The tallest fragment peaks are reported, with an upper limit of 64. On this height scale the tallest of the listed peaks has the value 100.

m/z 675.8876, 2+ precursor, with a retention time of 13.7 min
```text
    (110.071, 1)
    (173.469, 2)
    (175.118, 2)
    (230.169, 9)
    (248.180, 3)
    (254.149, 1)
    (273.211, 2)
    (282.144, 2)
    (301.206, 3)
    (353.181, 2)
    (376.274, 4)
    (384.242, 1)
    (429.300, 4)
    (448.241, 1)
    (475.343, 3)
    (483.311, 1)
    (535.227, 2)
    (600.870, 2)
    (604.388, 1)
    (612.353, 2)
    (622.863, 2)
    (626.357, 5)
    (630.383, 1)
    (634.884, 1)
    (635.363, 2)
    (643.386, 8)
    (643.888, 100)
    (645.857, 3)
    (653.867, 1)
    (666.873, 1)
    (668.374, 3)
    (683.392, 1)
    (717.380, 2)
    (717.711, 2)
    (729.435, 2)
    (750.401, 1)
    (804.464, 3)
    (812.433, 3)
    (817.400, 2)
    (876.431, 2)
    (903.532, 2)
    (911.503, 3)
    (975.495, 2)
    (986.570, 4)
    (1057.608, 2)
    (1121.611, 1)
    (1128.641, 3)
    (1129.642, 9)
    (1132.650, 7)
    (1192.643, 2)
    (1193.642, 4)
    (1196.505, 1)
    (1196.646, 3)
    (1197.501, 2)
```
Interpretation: (tmt)-AM(ox)VEAEVK(tmt)
Posterior probability: 90%
Chemical formula: C53[13C]8H105N11[15N]2O18S | Calculated mass: 1349.7630 Da | Intensity explained: 62% | Cleavages seen: 6 of 7 | Source protein: AAA+ ATPase domain-containing protein (CTHT_0001590, G0RZ38) | Location: 735-742 | Taxon: Chaetomium thermophilum
Fragment assignments:
```text
    (110.071, 1) (unknown)
    (173.469, 2) (unknown)
    (175.118, 2) (unknown)
    (230.169, 9) (cleaved tag)
    (248.180, 3) (unknown)
    (254.149, 1) (unknown)
    (273.211, 2) (a1)
    (282.144, 2) (unknown)
    (301.206, 3) (b1)
    (353.181, 2) (unknown)
    (376.274, 4) (y1)
    (384.242, 1) (b2-CH4SO)
    (429.300, 4) (unknown)
    (448.241, 1) (b2)
    (475.343, 3) (y2)
    (483.311, 1) (b3-CH4SO)
    (535.227, 2) (unknown)
    (600.870, 2) (unknown)
    (604.388, 1) (y3)
    (612.353, 2) (b4-CH4SO)
    (622.863, 2) (unknown)
    (626.357, 5) (unknown)
    (630.383, 1) (unknown)
    (634.884, 1) (unknown)
    (635.363, 2) (unknown)
    (643.386, 8) (unknown)
    (643.888, 100) (prec-CH4SO 2+)
    (645.857, 3) (unknown)
    (653.867, 1) (unknown)
    (666.873, 1) (unknown)
    (668.374, 3) (unknown)
    (683.392, 1) (b5-CH4SO)
    (717.380, 2) (unknown)
    (717.711, 2) (unknown)
    (729.435, 2) (unknown)
    (750.401, 1) (unknown)
    (804.464, 3) (y5)
    (812.433, 3) (b6-CH4SO)
    (817.400, 2) (unknown)
    (876.431, 2) (b6)
    (903.532, 2) (y6)
    (911.503, 3) (b7-CH4SO)
    (975.495, 2) (b7)
    (986.570, 4) (y7-CH4SO)
    (1057.608, 2) (unknown)
    (1121.611, 1) (unknown)
    (1128.641, 3) (unknown)
    (1129.642, 9) (unknown)
    (1132.650, 7) (unknown)
    (1192.643, 2) (unknown)
    (1193.642, 4) (unknown)
    (1196.505, 1) (unknown)
    (1196.646, 3) (unknown)
    (1197.501, 2) (unknown)
```

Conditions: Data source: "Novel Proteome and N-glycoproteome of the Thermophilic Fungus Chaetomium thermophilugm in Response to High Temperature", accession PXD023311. The sample analysed here came from Thermochaetoides thermophila. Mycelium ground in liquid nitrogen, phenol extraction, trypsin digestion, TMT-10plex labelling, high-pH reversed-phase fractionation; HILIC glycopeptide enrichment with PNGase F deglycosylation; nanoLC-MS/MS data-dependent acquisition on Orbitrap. Sample conditions: strain: CGMCC 3.17990; material: mycelium; medium: CCM medium; time: 3 days growth; temperature: 30, 50 and 55 °C mixed in one TMT set; fraction: 8. Digested with trypsin. Fragmentation: HCD; instrument: Q Exactive Plus.